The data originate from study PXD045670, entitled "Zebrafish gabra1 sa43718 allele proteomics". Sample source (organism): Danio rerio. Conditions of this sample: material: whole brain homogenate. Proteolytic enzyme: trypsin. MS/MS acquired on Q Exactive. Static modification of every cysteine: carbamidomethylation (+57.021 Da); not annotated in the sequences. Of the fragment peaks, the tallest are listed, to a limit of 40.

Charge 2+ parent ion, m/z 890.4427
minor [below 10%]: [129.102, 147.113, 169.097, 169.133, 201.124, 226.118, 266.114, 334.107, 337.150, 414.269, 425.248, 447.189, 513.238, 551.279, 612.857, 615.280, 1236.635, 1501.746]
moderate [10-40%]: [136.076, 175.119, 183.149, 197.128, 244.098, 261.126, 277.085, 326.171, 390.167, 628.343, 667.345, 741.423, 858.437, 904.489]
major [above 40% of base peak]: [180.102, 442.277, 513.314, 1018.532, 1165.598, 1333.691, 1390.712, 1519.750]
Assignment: IM(ox)EGPAFNYLDAPAVR (prob. 99%)
Mods: oxidation on M2
Theoretical neutral mass: 1778.8662 Da
Mass error: +2.6 ppm
Explained intensity: 80%
Measured neutral mass: 1778.871 Da
Stretches of unproven order: I1-M2, P13-V15
Identified fragments:
513.314	y5
1018.532	y9
1333.691	y12
1165.598	y10
1519.750	y14
442.277	y4
1390.712	y13
904.489	y8
741.423	y7
261.126	b2
628.343	y6
175.119	y1
390.167	b3
277.085	int. M(ox)E
326.171	b3-CH4SO
197.128	b2-CH4SO
136.076	immonium Y
667.345	y12++
858.437	p-CH4SO++
1236.635	y11
447.189	b4
334.107	int. M(ox)EG
1501.746	y14-H2O
169.097	int. PA
615.280	b6
226.118	int. GPA
425.248	y4-NH3
551.279	b6-CH4SO